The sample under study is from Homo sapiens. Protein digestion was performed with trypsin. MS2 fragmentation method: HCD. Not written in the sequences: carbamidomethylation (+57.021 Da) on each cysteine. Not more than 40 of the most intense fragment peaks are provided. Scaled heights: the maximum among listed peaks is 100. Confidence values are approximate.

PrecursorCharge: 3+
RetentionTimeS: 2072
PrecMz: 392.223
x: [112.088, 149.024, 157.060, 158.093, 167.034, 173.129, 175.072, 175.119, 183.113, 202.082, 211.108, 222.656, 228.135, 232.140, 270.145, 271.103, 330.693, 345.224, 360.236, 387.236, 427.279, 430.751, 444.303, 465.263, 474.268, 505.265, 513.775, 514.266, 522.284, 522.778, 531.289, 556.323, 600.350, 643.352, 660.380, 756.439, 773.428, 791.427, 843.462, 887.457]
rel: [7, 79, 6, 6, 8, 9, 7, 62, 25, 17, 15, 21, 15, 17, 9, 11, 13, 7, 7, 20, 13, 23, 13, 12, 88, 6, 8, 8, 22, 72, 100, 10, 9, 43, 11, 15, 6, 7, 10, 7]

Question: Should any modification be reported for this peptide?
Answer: Nope.

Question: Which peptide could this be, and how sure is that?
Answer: INSSLSELRR
Est. probability: 99%

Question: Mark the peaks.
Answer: 531.289 -> y9^2+; 474.268 -> y8^2+; 522.778 -> y9-17^2+; 175.119 -> y1; 643.352 -> y5-17; 430.751 -> y7^2+; 522.284 -> y9-18^2+; 222.656 -> y3^2+; 387.236 -> y6^2+; 202.082 -> int(NS); 211.108 -> b2-17; 756.439 -> y6-17; 228.135 -> b2; 330.693 -> y5^2+; 427.279 -> y3-17; 444.303 -> y3; 465.263 -> y8-18^2+; 660.380 -> y5; 556.323 -> y4-17; 843.462 -> y7-17; 175.072 -> int(SS); 112.088 -> Imm-R-17; 157.060 -> int(SS-18); 158.093 -> y1-17

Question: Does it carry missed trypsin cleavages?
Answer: No cut occurred after R9, so the count is 1.

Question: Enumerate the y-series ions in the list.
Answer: y1, y3, y5, y6, y7, y8 and y9.